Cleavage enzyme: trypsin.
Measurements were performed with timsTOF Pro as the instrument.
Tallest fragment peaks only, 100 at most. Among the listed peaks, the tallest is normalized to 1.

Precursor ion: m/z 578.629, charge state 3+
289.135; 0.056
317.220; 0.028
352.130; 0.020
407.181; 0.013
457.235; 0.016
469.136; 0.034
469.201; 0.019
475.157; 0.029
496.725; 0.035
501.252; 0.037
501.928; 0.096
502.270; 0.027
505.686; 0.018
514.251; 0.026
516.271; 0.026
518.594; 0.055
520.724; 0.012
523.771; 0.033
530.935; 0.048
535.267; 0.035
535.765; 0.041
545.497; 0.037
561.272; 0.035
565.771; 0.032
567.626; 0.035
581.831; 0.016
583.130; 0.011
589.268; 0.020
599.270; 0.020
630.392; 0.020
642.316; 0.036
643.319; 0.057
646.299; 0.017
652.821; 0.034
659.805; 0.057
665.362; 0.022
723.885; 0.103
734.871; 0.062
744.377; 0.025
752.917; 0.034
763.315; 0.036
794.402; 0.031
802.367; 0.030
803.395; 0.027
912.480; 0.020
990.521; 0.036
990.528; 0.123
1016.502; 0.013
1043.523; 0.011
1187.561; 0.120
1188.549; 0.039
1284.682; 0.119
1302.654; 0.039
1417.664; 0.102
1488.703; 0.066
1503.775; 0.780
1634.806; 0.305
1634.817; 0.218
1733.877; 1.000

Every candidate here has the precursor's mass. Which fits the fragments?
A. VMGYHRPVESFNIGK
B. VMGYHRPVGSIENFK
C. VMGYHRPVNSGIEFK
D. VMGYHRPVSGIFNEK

The answer is VMGYHRPVESFNIGK, option A.

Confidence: 0.99
Labelled peaks: y3 = 317.22; MGY internal = 352.13; YHR internal = 457.24; y13^3 = 501.93; GYHR internal = 514.25; b9^2 = 535.27; b9^2 13C = 535.77; b11-18^2 = 643.32; y6 = 665.36; y12^2 = 723.89; y7 = 794.40; y9 = 990.53; b12 = 1417.66; y13 = 1503.78; y14 = 1634.81; parent = 1733.88